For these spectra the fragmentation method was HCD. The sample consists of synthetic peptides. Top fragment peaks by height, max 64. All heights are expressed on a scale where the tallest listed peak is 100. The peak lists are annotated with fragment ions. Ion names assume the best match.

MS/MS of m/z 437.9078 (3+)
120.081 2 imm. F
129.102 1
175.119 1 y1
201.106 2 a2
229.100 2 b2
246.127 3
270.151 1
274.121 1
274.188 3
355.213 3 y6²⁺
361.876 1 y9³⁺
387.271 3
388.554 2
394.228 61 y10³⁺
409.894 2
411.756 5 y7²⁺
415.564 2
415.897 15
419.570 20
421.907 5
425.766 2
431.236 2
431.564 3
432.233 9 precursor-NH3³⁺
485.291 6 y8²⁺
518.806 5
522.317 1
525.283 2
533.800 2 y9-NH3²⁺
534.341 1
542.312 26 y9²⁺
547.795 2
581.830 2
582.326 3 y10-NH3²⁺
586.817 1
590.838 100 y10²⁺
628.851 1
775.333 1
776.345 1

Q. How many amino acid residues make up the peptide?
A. Length: 11 residues.

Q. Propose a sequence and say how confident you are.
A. MPNFLGLHRAR (99%)